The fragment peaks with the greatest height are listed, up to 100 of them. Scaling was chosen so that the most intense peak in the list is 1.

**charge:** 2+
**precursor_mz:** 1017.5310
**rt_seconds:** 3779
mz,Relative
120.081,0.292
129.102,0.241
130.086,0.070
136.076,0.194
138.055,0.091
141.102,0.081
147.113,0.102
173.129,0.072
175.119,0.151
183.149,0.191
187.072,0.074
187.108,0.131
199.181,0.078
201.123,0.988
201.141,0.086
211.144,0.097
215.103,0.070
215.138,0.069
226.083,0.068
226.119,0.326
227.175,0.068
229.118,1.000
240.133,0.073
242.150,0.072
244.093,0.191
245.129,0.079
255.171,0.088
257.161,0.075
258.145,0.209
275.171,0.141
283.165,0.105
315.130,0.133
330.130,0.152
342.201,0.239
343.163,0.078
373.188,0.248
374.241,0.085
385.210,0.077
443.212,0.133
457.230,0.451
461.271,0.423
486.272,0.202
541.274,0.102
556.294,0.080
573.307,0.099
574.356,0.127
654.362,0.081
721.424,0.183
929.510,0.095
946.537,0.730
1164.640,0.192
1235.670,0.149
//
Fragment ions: 147.11 (y(1) +K), 275.17 (y(2) +Q), 374.24 (y(3) +V), 461.27 (y(4) +S), 574.36 (y(5) +L), 721.42 (y(6) +F), 946.54 (y(8) +PQ), 1164.64 (y(10) +FA), 1235.67 (y(11) +A), 229.12 (b(2) +DL), 342.20 (b(3) +I), 457.23 (b(4) +D), 556.29 (b(5) +V), 129.10 (y(1)-H2O), 130.09 (y(1)-NH3), 257.16 (y(2)-H2O), 258.15 (y(2)-NH3), 929.51 (y(8)-NH3), 201.12 (a(2)), 187.11 (internal SV), 199.18 (internal LI-CO), 215.10 (internal DV), 226.08 (internal NE-H2O), 226.12 (internal PQ), 227.18 (internal LI), 244.09 (internal NE), 315.13 (internal NEA), 343.16 (internal VNE), 373.19 (internal PQF), 486.27 (internal PQFL), 573.31 (internal PQFLS), 120.08 (imm(F))
Peptide: DLIDVNEAFAPQFLSVQK
Match confidence: very high
Modified residues: none
Elemental formula: C93H144N22O29
Calculated mass: 2033.0470 Da
Matched intensity: 79%
Cleavages seen: 13 of 17
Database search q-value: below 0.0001
Protein match: 3-ketoacyl-CoA thiolase, mitochondrial (Acaa2, Q8BWT1)
Species: Mus musculus
Residues the ladder does not order: D1-L2, N6-E7, F9-A10, P11-Q12

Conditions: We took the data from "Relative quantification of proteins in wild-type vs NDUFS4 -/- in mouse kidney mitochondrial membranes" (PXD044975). Derived from Mus musculus. The sample: material: kidney mitochondrial membranes; genotype: wild type; health: healthy; time: age 4-5 weeks. Protein cleavage by trypsin. Precursors were fragmented using HCD; instrument: Q Exactive HF.